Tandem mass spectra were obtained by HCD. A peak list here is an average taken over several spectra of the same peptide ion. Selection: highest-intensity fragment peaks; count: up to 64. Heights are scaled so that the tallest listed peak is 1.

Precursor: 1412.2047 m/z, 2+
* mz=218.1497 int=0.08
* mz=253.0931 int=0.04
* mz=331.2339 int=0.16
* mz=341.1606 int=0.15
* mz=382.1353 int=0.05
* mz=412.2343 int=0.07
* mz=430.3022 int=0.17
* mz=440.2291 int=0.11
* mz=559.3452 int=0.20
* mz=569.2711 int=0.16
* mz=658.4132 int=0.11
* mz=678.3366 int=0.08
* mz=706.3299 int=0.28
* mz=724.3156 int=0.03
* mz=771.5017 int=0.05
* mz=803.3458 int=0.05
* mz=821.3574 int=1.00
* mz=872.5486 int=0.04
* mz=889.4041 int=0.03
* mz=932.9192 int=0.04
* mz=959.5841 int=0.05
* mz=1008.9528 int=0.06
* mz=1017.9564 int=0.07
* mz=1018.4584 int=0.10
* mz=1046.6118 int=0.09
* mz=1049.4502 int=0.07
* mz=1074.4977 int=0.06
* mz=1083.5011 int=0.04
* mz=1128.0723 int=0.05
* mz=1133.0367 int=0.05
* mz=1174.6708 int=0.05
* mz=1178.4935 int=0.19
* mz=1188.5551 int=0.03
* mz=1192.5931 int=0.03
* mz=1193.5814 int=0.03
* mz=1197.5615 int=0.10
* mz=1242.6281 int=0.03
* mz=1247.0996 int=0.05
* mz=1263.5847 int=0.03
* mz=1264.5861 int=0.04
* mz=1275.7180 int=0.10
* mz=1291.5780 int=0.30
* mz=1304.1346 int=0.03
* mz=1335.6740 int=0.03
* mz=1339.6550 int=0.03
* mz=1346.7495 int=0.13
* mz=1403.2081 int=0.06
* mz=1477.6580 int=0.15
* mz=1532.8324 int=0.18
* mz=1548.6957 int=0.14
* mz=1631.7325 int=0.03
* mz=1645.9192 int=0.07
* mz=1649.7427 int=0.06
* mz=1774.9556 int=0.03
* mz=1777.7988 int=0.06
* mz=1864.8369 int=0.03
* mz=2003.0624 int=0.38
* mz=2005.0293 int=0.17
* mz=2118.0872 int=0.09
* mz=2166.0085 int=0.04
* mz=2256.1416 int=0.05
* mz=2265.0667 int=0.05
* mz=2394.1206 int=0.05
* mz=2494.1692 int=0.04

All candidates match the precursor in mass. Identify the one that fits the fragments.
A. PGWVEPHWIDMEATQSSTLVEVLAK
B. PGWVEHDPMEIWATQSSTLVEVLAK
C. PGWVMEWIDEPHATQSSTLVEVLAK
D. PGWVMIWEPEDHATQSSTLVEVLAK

It's B: PGWVEHDPMEIWATQSSTLVEVLAK.

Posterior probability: 99%
Assignments: 821.3574 b7; 2003.0624 y18; 1291.5780 b11; 706.3299 b6; 559.3452 y5; 1178.4935 b10; 1532.8324 y14; 430.3022 y4; 331.2339 y3; 569.2711 b5; 1477.6580 b12; 341.1606 b3; 1548.6957 b13; 1346.7495 y13; 658.4132 y6; 440.2291 b4; 1275.7180 y12; 1018.4584 b18-H2O++ isotope; 1197.5615 b21++; 2118.0872 y19; 1046.6118 y10; 218.1497 y2; 678.3366 a6; 1017.9564 b18-H2O++; 1645.9192 y15; 1049.4502 b9; 412.2343 a4; 1403.2081 precursor-H2O++; 1777.7988 b15; 1649.7427 b14; 1074.4977 b19-H2O++; 1174.6708 y11; 771.5017 y7; 803.3458 b7-H2O; 2265.0667 b20; 1247.0996 b22++; 1133.0367 b20++; 1128.0723 y20++; 382.1353 int. EHD; 2394.1206 b21; 959.5841 y9; 872.5486 y8; 253.0931 int. HD; 1264.5861 a11 isotope; 1083.5011 b19++; 2166.0085 b19; 932.9192 b16++; 1774.9556 y16; 1192.5931 y21++; 889.4041 b15++; 1631.7325 b14-H2O; 1864.8369 b16; 1188.5551 b21-H2O++; 1263.5847 a11